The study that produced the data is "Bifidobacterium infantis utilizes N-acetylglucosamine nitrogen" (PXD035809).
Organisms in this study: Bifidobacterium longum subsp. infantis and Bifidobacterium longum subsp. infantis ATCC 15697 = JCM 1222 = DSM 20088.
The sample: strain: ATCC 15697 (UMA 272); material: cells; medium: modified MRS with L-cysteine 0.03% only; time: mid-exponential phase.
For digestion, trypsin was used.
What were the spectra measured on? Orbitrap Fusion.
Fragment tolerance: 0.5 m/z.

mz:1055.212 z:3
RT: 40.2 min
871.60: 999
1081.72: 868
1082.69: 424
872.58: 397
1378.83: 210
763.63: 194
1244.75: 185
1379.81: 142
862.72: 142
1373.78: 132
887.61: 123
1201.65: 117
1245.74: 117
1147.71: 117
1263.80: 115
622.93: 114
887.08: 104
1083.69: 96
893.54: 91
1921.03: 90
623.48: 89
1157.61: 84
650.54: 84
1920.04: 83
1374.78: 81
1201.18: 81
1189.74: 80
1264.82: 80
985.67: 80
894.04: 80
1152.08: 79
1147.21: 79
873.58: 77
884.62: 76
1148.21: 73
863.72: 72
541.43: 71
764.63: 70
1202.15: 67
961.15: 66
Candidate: LGIPVVAIVDTNADPDTVEYPIPANDDAIR - probable
Modifications: none
Source protein: Small ribosomal subunit protein uS2 (rpsB, B7GQR8)
Organism: Bifidobacterium longum
Neutral mass: 3162.614 Da
Order not fixed by the main ion series: L1-A7, D10-A13, P15-V18, P21-I22, P23-R30
Interpreted peaks: 871.60 is y8, 1081.72 is y10, 541.43 is y10^2, 1244.75 is y11, 622.93 is y11^2, 1373.78 is y12, 893.54 is y16^2, 1201.18 is y22^2, 650.54 is b7, 763.63 is b8, 862.72 is b9, 1263.80 is b13, 1378.83 is b14, 1920.04 is b19, 1147.21 is b22^2, 884.62 is y16-18^2, 887.08 is b18-18^2, 764.63 is b8 isotope, 863.72 is b9 isotope, 872.58 is y8 isotope, 1082.69 is y10 isotope, 1245.74 is y11 isotope, 1264.82 is b13 isotope, 1374.78 is y12 isotope, 1379.81 is b14 isotope, 1921.03 is b19 isotope